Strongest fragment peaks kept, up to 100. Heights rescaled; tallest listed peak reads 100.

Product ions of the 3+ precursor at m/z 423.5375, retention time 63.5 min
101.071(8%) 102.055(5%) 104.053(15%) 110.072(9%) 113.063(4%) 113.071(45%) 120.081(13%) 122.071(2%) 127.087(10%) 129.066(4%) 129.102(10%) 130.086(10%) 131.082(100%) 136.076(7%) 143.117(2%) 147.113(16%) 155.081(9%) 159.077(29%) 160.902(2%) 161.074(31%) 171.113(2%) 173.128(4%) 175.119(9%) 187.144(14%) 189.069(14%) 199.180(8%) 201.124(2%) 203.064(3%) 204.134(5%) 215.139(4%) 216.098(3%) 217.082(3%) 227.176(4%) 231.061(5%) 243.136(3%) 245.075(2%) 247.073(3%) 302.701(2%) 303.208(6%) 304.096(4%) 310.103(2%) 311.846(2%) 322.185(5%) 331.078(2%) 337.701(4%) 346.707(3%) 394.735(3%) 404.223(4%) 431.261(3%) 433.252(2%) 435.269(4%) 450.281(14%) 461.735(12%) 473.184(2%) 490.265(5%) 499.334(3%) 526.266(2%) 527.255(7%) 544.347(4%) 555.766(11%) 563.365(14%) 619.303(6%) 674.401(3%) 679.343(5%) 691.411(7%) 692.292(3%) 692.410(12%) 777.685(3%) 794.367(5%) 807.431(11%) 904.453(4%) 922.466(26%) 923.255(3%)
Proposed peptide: SAGMDDELFRK
Match probability: 99%
Modified residues: none | Theoretical neutral mass: 1267.5867 Da | Cleavages seen: 8 of 10 | Protein's organism: Caenorhabditis elegans | Neutral mass: 1267.591 Da
Annotated peaks: y1 +K (147.113), y3 +FR (450.281), y4 +L (563.365), y5 +E (692.410), y5 2+ (346.707), y6 +D (807.431), y6 2+ (404.223), y7 +D (922.466), y7 2+ (461.735), y8 2+ +M (527.255), y9 2+ +G (555.766), b2 +SA (159.077), b3 +G (216.098), y1-H2O (129.102), y1-NH3 (130.086), y3-NH3 (433.252), y5-H2O (674.401), y5-H2O 2+ (337.701), y7-H2O (904.453), a2 (131.082), AG-CO internal (101.071), AG internal (129.066), GM-CO internal (161.074), GM internal (189.069), DD-CO internal (203.064), EL-CO internal (215.139), DE-CO internal (217.082), DD internal (231.061), EL internal (243.136), DE internal (245.075), MD internal (247.073), GMD internal (304.096), imm. E (102.055), imm. M (104.053), imm. F (120.081)

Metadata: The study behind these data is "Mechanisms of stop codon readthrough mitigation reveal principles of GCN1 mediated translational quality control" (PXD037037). The study covers Caenorhabditis elegans and Homo sapiens. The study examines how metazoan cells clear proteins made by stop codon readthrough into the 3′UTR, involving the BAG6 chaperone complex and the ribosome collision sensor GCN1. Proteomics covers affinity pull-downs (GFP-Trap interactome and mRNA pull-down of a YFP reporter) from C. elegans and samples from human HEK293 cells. Protease: trypsin. Peptides were fragmented with HCD and the spectra were recorded on Q Exactive HF.